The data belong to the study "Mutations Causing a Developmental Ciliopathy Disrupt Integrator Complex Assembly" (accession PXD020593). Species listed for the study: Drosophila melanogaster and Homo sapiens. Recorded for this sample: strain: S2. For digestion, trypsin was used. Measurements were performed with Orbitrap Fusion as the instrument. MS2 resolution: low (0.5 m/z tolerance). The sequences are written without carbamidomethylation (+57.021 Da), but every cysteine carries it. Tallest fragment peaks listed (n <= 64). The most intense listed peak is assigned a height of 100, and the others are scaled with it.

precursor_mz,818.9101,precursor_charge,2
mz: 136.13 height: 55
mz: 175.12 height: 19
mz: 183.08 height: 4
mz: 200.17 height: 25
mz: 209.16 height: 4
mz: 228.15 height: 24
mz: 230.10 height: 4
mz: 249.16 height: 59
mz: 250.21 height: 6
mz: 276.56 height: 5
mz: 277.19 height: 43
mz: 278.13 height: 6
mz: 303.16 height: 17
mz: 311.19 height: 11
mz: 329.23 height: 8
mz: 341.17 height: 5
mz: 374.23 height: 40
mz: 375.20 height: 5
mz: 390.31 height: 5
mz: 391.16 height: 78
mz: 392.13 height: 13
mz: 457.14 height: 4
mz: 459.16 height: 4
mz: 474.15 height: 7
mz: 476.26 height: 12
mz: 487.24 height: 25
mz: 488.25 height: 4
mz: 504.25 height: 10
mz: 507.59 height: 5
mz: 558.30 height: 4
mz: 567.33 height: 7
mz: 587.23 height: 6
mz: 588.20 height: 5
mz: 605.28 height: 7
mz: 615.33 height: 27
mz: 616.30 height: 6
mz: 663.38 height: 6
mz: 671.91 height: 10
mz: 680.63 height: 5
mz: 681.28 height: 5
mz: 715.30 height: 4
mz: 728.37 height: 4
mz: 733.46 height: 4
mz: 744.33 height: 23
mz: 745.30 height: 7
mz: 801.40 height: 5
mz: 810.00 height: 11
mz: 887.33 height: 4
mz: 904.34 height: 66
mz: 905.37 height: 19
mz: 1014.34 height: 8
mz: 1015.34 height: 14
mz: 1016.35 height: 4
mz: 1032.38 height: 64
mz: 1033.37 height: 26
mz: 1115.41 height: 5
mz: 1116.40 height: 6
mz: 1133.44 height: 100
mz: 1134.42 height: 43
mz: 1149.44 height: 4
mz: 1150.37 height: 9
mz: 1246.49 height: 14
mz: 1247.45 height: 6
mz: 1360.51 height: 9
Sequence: YLNLTQCEQLAQR
Est. probability: 99%
Chemical formula: C69H113N21O23S
Calculated monoisotopic mass: 1635.8039 Da
Precursor error: +1.1 ppm
Cleavages seen: 11 of 12
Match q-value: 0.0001
Neutral mass: 1635.806 Da
Residues the ladder does not order: Y1-L2
Explained peaks: y1 = 175.12; a2 = 249.16; b2 = 277.19; y2 = 303.16; y3 = 374.23; y3 iso1 = 375.20; b3 = 391.16; b3 iso1 = 392.13; a4 = 476.26; y4 or b4-NH3 = 487.24; b4 = 504.25; y9++ = 567.33; b5-H2O = 587.23; b5 = 605.28; y5 = 615.33; y5 iso1 = 616.30; y11-H2O++ = 671.91; b6-H2O = 715.30; y12-H2O++ = 728.37; b6 = 733.46; y6 = 744.33; y6 iso1 = 745.30; precursor-H2O++ = 810.00; y7-NH3 = 887.33; y7 = 904.34; y7 iso1 = 905.37; y8-NH3 = 1015.34; y8-NH3 iso1 = 1016.35; y8 = 1032.38; y8 iso1 = 1033.37; y9-H2O = 1115.41; y9-NH3 = 1116.40; y9 = 1133.44; y9 iso1 = 1134.42; b9 = 1150.37; y10 = 1246.49; y10 iso1 = 1247.45; y11 = 1360.51